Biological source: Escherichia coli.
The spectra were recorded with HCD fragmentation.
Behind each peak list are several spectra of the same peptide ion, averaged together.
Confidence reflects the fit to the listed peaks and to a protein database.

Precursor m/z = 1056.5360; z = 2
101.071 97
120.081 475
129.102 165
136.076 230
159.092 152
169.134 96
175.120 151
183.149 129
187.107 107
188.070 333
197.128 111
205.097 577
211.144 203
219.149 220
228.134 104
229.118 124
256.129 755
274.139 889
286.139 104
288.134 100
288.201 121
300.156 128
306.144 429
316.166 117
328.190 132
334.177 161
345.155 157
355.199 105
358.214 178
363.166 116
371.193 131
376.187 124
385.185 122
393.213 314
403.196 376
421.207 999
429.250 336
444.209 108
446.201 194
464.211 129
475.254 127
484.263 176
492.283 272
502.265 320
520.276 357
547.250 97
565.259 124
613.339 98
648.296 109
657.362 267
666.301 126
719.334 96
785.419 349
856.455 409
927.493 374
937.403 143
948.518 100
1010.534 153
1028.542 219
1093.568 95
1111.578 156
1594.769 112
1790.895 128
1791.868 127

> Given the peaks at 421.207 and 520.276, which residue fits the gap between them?
The spacing comes out at 99.069. That corresponds to valine (V), residue mass 99.068.

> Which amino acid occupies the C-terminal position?
Tryptophan (W).

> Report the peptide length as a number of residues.
Peptide length = 20 residues.

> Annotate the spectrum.
b(4) 421.207
b(3) 274.139
b(3)-H2O 256.129
y(1) 205.097
immonium F 120.081
y(2) 306.144
b(4)-H2O 403.196
b(5) 520.276
internal PLFA 429.250
b(5)-H2O 502.265
a(4) 393.213
a(5) 492.283
internal PLFAVE 657.362
internal PL 211.144
y(4)-H2O 446.201
internal PLF 358.214
internal SVF 334.177
y(3)-H2O 345.155
immonium W 159.092
internal PL-CO 183.149
y(4) 464.211
internal AVE 300.156
y(6) 666.301
y(5) 565.259
internal VE 229.118
internal SVF-H2O 316.166
y(3) 363.166
internal VP 197.128
y(6)-H2O 648.296
internal SV 187.107
b(9) 948.518
y(2)-H2O 288.134
immonium Q 101.071
y(5)-H2O 547.250
internal VP-CO 169.134
y(7)-H2O 719.334

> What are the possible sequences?
SSVFVPLFAVEQAATTTGTW
ID confidence: 99%

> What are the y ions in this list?
y1, y2, y3, y4, y5 and y6.

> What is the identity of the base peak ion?
The m/z 421.207 peak is b(4), meaning the first 4 residues (SSVF), charge 1+.

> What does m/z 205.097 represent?
Ion y(1) is the peak at m/z 205.097: the last residue (W), charge 1+.